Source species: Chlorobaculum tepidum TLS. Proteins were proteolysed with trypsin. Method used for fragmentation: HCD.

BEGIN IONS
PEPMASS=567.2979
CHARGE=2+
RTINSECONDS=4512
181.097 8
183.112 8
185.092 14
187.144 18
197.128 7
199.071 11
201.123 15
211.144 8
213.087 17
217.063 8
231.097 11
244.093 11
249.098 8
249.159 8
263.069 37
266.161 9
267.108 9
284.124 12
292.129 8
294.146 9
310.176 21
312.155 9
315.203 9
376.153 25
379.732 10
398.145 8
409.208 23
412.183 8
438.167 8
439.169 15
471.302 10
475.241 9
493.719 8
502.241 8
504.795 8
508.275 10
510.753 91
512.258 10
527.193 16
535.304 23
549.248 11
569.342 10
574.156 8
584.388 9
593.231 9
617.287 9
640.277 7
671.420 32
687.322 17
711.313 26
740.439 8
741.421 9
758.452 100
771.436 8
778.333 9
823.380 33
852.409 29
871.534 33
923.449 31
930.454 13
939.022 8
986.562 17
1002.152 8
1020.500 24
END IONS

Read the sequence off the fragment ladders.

For the precursor at m/z 567.2979 in charge state 2+, the neutral mass is 1132.581 Da.

y-ion ladder, read starting at the C-terminus, from H2O plus a proton (19.018):
y? 315.203: +296.185 = an unread stretch
y? 471.302: +156.099 = R
y? 584.388: +113.086 = L/I
y? 671.420: +87.032 = S
y? 758.452: +87.032 = S
y? 871.534: +113.082 = L/I
y? 986.562: +115.028 = D
Gap from the last y ion to MH+: 147.03 = M(+15.99)

b series | from N-terminus | start H+ (1.007):
b2 263.069: +262.062 = a gap that may be D + M(+15.99), or M + M (this step gives no order)
b3 376.153: +113.084 = L/I

Result: M(+15.99)DLSSLR(296.185 Da), incomplete where a mass is shown. L stands for leucine or isoleucine, which have the same mass.

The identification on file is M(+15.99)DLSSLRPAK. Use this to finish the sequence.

PAK weighs 296.185, for the gap of 296.185.
Calculated mass 1132.591 Da; observed 1132.581 Da.

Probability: 90%
What each peak is:
199.07,b2-CH4SO
201.12,y2-NH3
263.07,b2
312.16,b3-CH4SO
315.20,y3
376.15,b3
379.73,y7^2
471.30,y4
535.30,precursor-CH4SO^2
584.39,y5
671.42,y6
740.44,y7-H2O
741.42,y7-NH3
758.45,y7
871.53,y8
986.56,y9